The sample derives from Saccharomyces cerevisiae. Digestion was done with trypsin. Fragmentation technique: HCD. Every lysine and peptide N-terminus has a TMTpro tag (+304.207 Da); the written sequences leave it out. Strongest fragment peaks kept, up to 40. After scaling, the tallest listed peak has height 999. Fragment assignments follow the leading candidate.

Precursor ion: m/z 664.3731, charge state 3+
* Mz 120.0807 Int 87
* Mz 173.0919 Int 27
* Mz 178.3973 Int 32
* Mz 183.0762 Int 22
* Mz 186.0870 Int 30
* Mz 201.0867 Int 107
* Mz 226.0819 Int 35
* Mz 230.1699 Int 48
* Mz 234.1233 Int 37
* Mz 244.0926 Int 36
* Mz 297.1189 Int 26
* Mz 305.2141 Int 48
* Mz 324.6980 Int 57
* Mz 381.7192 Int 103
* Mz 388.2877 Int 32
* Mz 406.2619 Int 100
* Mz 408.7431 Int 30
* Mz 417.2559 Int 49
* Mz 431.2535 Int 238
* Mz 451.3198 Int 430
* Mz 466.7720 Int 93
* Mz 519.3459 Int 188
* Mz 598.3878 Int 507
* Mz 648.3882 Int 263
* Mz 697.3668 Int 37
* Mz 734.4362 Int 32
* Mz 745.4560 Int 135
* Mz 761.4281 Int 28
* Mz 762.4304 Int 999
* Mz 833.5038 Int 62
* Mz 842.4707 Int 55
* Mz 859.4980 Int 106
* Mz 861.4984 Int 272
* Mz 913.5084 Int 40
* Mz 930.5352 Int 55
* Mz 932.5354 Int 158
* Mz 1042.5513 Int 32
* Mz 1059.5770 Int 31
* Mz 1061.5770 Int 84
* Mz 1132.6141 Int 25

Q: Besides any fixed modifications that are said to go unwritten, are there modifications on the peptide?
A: No, none.

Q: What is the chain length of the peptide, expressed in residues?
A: Residues: 12.

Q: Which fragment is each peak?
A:
451.3198  y1
598.3878  y2
745.4560  y3
859.4980  y4
930.5352  y5
1059.5770  y6
406.2619  b1
519.3459  b2
648.3882  b3
762.4304  b4
861.4984  b5
932.5354  b6
1061.5770  b7
1132.6141  b8
842.4707  y4-NH3
913.5084  y5-NH3
1042.5513  y6-NH3
734.4362  a4
833.5038  a5
173.0919  int(AE-CO)
183.0762  int(AE-H2O)
186.0870  int(AN)
201.0867  int(AE)
226.0819  int(EN-H2O)
244.0926  int(EN)
120.0807  Imm-F
305.2141  intact tag

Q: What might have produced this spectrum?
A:
1) TIENVAEANFFK | 99%

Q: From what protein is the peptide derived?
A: Nascent polypeptide-associated complex subunit beta-2 (BTT1, P40314), residues 55 to 66.